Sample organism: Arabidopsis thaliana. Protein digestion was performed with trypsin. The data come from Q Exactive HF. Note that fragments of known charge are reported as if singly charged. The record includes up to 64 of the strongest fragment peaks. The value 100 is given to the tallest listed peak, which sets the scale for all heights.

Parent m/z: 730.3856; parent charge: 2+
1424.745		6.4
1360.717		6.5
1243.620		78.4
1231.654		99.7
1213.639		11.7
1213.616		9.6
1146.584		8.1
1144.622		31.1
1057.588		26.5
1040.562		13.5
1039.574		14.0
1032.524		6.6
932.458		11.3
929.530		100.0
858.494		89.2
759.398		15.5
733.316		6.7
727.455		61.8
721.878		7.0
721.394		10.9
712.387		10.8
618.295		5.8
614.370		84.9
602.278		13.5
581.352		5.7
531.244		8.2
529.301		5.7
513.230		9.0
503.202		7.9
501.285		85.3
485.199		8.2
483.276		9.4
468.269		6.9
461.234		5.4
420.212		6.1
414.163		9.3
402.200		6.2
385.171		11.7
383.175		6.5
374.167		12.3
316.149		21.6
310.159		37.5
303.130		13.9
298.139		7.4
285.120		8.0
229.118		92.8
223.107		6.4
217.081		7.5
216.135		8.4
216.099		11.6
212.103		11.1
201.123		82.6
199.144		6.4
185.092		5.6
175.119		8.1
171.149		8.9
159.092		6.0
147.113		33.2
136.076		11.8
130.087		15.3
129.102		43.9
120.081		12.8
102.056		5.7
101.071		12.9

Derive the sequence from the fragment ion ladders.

Neutral mass 1458.757 Da (precursor m/z 730.3856, 2+).

Reading from the C-terminal end, the y series starts at water plus a proton (19.018):
y1 147.113: +128.095 = K
y2 501.285: +354.172 = K(+226.08)
y3 614.370: +113.085 = L/I
y4 727.455: +113.085 = L/I
y5 858.494: +131.039 = M
y6 929.530: +71.036 = A
y7 1057.588: +128.058 = Q
y8 1144.622: +87.034 = S
y9 1231.654: +87.032 = S
From the final y ion to the whole peptide (MH+): 228.11 = maybe D + L/I, or E + V, or M + P; order not shown

b-ion series, N-terminus onward, starting at 1.007 (a proton):
b2 229.118: +228.111 = maybe D + L/I, or E + V, or M + P; order not shown
b3 316.149: +87.031 = S
b5 531.244: +215.095 = maybe N + T, or Q + S; order not shown
b6 602.278: +71.034 = A
b7 733.316: +131.038 = M

Sequence with mass gaps: <gap 228.111>SSQAMLLK(bio)K. Each L may be isoleucine.

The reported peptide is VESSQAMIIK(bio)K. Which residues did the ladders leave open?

228.111 = VE (calculated 228.111)
Its calculated mass is 1458.757 Da, and the precursor gives 1458.757.

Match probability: 90%
Ions assigned: 101.071 imm. Q; 102.056 imm. E; 129.102 y1-H2O; 130.087 y1-NH3; 147.113 y1; 201.123 a2; 216.099 internal SQ; 217.081 internal ES; 229.118 b2; 285.120 internal SSQ-H2O; 298.139 b3-H2O; 303.130 internal SSQ; 316.149 b3; 374.167 internal SSQA; 385.171 b4-H2O; 483.276 y2-H2O; 501.285 y2; 513.230 b5-H2O; 529.301 y7^2+; 531.244 b5; 581.352 internal IIK(bio); 602.278 b6; 614.370 y3; 712.387 internal MIIK(bio); 721.878 parent-NH3^2+; 727.455 y4; 733.316 b7; 858.494 y5; 929.530 y6; 1040.562 y7-NH3; 1057.588 y7; 1144.622 y8; 1213.639 y9-H2O; 1231.654 y9